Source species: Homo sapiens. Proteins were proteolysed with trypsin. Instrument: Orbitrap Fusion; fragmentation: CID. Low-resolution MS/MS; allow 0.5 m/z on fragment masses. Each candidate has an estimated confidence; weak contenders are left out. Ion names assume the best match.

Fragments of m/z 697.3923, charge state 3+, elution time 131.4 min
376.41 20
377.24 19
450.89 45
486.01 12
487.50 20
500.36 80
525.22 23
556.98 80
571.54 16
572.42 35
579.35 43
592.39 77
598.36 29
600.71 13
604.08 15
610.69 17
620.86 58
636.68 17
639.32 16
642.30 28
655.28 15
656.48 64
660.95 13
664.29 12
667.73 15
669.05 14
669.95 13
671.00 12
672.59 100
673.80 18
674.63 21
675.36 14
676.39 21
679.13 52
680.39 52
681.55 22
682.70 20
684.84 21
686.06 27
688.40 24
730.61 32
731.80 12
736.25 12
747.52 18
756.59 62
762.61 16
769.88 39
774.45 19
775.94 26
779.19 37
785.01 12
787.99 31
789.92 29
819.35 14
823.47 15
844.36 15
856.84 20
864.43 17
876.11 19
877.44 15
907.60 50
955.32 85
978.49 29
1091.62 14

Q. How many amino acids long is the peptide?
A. The peptide has 18 residues.

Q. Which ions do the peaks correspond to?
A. {"y(5)": 579.35, "y(6) +T": 680.39, "y(7) +V": 779.19, "y(9) +GA": 907.60, "y(10) +A": 978.49, "y(11) +I": 1091.62, "b(6)²⁺": 450.89, "b(7)²⁺ +V": 500.36, "b(8)²⁺ +I": 556.98, "b(9)²⁺ +A": 592.39, "b(10)²⁺ +G": 620.86, "b(11)²⁺ +A": 656.48, "b(13)²⁺ +VT": 756.59, "b(14)²⁺ +G": 785.01, "b(4)-H2O": 598.36, "y(6) isotope": 681.55}

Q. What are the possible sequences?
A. [TMT6plex]-DALSHFVIAGAVTGSLFR, 0.99

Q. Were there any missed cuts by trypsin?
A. None present.

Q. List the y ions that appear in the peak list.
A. y5, y6, y7, y9, y10 and y11.

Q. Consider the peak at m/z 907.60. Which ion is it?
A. m/z 907.60 is due to y(9), that is, the last 9 residues (GAVTGSLFR), charge 1+.